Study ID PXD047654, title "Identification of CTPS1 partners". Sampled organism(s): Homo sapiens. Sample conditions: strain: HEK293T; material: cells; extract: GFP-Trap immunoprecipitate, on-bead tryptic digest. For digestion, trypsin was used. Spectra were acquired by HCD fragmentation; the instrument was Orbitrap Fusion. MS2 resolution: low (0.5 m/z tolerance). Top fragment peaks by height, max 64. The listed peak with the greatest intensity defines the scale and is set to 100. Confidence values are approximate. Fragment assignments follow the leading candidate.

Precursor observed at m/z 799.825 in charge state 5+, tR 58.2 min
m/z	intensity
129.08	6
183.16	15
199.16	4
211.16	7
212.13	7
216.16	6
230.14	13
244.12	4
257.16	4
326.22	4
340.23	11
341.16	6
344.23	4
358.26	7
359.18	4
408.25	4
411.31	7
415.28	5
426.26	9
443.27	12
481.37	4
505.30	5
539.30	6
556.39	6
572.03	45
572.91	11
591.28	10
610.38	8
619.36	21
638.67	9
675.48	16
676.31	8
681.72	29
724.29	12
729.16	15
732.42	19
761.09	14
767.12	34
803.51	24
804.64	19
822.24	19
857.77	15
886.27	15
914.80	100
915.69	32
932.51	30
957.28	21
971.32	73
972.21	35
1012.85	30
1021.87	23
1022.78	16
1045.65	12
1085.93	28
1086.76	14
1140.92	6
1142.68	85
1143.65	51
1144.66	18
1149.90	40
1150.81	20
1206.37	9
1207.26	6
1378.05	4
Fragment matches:
ion	m/z
y(4)	505.30
y(5)	619.36
y(6)	732.42
y(7)	803.51
y(8)	932.51
y(9)	1045.65
y(10)	1142.68
y(10)++	572.03
b(14)++	822.24
b(15)++	857.77
b(16)++	886.27
b(17)++	914.80
b(18)++	971.32
b(19)++	1021.87
b(19)+++	681.72
b(20)++	1085.93
b(20)+++	724.29
b(21)++	1149.90
b(21)+++	767.12
b(22)++	1206.37
b(26)++	1378.05
y(1)-H2O	129.08
y(2)-H2O	230.14
y(3)-H2O	358.26
a(2)	199.16
b(12)++ or y(13)++	729.16
y(10) 13C	1143.65
Peptide: ILDKLRHTHVQDGEAGGITQQIGATNVPLEAINEQTK (prob. 99%)
PTMs: none
Elemental formula: C171H284N52O58
Calculated monoisotopic mass: 3994.0872 Da
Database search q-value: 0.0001
Protein: Eukaryotic translation initiation factor 5B (EIF5B, O60841)
Species: Homo sapiens
Measured neutral mass: 3994.089 Da